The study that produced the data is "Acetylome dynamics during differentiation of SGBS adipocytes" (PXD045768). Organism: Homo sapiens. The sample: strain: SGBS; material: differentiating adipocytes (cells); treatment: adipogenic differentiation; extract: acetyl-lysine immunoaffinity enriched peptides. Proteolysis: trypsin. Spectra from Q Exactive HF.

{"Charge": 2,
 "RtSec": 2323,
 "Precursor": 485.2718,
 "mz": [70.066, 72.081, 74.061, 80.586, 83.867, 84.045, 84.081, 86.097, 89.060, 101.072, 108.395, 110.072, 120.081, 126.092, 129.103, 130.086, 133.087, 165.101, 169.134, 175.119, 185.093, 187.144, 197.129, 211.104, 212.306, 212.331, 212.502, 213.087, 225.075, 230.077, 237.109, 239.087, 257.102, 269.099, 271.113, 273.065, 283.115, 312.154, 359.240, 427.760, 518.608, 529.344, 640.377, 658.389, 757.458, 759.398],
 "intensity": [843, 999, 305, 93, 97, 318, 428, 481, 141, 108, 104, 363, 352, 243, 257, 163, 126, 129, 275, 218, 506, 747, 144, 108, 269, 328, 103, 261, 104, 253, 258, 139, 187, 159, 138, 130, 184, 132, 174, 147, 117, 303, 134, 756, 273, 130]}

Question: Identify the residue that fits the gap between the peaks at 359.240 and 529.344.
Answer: gap=170.104; residue=lysine (K) with acetylation; residue mass=170.106

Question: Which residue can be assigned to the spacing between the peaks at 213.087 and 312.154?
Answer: The step is 99.067; valine (V) has residue mass 99.068 and matches it.

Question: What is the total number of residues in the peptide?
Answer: Its length is 8 residues.

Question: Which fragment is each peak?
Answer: 70.066 immonium P | 72.081 immonium V | 84.045 immonium E-H2O | 86.097 immonium L/I | 126.092 immonium K(ac)-NH3 | 169.134 int PV-CO | 175.119 y1+ | 185.093 a2+ | 197.129 int PV | 213.087 b2+ | 312.154 b3+ | 359.240 y3+ | 427.760 y7++ | 529.344 y4+ | 640.377 y5-H2O+ | 658.389 y5+ | 757.458 y6+

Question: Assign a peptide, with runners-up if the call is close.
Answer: DPVEK[+42.0106]ALR (confidence 99%)

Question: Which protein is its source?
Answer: Heat shock cognate 71 kDa protein (HSPA8, P11142), residues 315 to 322.

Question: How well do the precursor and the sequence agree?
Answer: Error in ppm: 0.0 (calculated m/z 485.2718).

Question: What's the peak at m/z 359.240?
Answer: The peak at m/z 359.240 is assigned to y3+, which represents the last 3 residues (ALR), charge 1+.